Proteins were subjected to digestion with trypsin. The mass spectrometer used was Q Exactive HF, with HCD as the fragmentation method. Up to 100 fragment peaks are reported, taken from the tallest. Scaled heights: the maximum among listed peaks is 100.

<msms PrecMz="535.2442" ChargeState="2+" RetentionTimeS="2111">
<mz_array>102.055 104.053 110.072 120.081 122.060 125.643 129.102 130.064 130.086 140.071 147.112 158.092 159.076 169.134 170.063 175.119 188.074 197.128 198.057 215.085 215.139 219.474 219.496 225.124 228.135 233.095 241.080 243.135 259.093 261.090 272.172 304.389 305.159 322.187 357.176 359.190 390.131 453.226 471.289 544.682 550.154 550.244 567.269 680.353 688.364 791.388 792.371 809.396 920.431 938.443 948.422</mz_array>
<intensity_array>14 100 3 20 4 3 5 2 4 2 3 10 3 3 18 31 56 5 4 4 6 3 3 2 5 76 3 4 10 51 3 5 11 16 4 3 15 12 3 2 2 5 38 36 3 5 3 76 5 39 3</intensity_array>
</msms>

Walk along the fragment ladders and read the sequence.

The neutral mass of the precursor (m/z 535.2442, 2+) is 1068.474 Da.

Reading the y ions from the C-terminus, with water plus a proton (19.018) as the start:
y1 175.119: +156.101 = R
y2 322.187: +147.068 = F
y3 453.226: +131.039 = M
y4 567.269: +114.043 = N
y5 680.353: +113.084 = L/I
y6 809.396: +129.043 = E
y7 938.443: +129.047 = E
How far from the last y ion to MH+? 131.04 = M

Take a proton (1.007) as the start and read the b series from the N-terminus:
b2 261.090: +260.083 = a gap consistent with E + M
b3 390.131: +129.041 = E

Peptide: MEELNMFR | calculated mass: 1068.473 Da. The mass differences alone cannot distinguish L from I.

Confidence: 0.99
Ion assignments:
175.119,y1
322.187,y2
453.226,y3
567.269,y4
680.353,y5
809.396,y6
938.443,y7
261.090,b2
390.131,b3
158.092,y1-NH3
305.159,y2-NH3
550.244,y4-NH3
791.388,y6-H2O
792.371,y6-NH3
920.431,y7-H2O
233.095,a2
215.139,int. EL-CO
225.124,int. EL-H2O
228.135,int. LN
241.080,int. EE-H2O
243.135,int. EL
259.093,int. EE
357.176,int. ELN
102.055,Imm-E
104.053,Imm-M
120.081,Imm-F